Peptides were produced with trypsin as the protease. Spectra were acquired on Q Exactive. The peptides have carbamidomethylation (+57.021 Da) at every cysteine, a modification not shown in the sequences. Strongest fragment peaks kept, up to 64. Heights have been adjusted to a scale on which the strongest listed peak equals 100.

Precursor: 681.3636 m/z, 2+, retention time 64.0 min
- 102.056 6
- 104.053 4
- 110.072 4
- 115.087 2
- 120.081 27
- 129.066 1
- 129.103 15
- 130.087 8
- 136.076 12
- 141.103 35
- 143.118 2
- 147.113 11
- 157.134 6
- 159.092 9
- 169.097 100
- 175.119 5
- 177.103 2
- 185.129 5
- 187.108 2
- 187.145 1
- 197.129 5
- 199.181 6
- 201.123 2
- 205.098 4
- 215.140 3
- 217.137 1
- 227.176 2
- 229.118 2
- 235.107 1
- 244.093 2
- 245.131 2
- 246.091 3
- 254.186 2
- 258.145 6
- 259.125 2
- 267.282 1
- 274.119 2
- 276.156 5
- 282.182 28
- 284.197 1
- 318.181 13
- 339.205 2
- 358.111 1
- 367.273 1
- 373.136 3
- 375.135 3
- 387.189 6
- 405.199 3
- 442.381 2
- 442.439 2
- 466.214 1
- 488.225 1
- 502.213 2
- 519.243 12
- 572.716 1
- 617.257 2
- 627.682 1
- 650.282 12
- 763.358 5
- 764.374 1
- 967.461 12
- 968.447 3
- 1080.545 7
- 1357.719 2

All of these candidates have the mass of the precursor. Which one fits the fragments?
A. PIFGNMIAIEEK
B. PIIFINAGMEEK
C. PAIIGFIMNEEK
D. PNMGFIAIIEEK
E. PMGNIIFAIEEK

C fits best.

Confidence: 0.99
Ion assignments: y1 = 147.113 | y2 = 276.156 | y3 = 405.199 | y4 = 519.243 | y5 = 650.282 | y8 = 967.461 | y9 = 1080.545 | b2 = 169.097 | b3 = 282.182 | y1-H2O = 129.103 | y1-NH3 = 130.087 | y2-H2O = 258.145 | y3-H2O = 387.189 | y4-NH3 = 502.213 | a2 = 141.103 | a3 = 254.186 | AI-CO internal = 157.134 | GF-CO internal = 177.103 | AI internal = 185.129 | II-CO internal = 199.181 | GF internal = 205.098 | IM-CO internal = 217.137 | II internal = 227.176 | NE internal = 244.093 | IM internal = 245.131 | MN internal = 246.091 | IIG internal = 284.197 | IGF internal = 318.181 | NEE internal = 373.136 | MNE internal = 375.135 | imm E = 102.056 | imm M = 104.053 | imm F = 120.081